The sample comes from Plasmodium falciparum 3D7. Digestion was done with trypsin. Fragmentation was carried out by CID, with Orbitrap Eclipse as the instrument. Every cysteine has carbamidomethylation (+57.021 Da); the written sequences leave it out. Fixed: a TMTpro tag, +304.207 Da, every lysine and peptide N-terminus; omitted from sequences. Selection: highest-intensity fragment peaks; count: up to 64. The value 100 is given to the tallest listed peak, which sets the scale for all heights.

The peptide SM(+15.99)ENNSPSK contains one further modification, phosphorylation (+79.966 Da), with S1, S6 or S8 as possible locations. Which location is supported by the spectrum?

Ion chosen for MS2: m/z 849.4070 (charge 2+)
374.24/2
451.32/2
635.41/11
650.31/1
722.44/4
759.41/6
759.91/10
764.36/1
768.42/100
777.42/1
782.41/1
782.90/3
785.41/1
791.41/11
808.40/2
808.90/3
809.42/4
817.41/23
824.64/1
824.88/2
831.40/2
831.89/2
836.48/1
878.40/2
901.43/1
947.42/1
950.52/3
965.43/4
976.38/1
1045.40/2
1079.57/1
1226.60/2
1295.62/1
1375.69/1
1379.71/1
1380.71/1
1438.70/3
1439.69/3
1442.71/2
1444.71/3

So it is S1: S(+79.97)M(+15.99)ENNSPSK. Compatible with y4 at 722.44, y6 at 950.52 and y8 at 1226.60: S1. Not compatible: S6. The ions y3 at 635.41, y4 at 722.44 and y6 at 950.52 fit S1 and not S8.

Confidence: 0.99
Fragment assignments:
mz,ion
451.32,y1 +K
635.41,y3 +PS
722.44,y4 +S
836.48,y5 +N
950.52,y6 +N
1079.57,y7 +E
1226.60,y8 +M(+15.99)
976.38,b5
650.31,b3-H3PO4
764.36,b4-H3PO4
878.40,b5-H3PO4
965.43,b6-H3PO4
1045.40,b6-H2O
817.41,precursor-CH4SO(2+)